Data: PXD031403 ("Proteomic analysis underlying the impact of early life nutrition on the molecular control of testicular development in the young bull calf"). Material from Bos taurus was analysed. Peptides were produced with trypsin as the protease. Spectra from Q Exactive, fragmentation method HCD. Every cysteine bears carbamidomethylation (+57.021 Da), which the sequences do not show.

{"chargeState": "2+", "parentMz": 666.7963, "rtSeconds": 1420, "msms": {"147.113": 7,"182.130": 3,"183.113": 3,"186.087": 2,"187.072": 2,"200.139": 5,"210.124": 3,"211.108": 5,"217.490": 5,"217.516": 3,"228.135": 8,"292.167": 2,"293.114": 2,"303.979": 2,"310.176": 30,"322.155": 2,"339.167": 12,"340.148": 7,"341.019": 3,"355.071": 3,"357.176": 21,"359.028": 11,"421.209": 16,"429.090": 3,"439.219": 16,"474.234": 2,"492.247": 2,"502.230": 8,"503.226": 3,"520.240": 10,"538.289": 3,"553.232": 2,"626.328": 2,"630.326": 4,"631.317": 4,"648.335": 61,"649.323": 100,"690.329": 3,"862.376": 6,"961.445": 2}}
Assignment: GEGQVGDGPVDM(+15.99)R (probable)
Modified residues: oxidation on M12 | Molecular formula: C52H85N17O22S | Monoisotopic mass: 1331.5776 Da | Intensity explained: 4% | Cleavages seen: 5 of 12 | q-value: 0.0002 | Source protein: GATA zinc finger domain containing 2A (GATAD2A, A0A3S5ZPD8) | Organism: Bos taurus | Measured neutral mass: 1331.578 Da | Residues whose order the peaks leave open: G1-E2, G3-Q4, G6-D7, G8-D11, M12-R13
Matched peaks:
| m/z | ion |
|---|---|
| 187.072 | b2 |
| 322.155 | y2 |
| 626.328 | y6-CH4SO |
| 690.329 | y6 |
| 862.376 | y8 |
| 961.445 | y9 |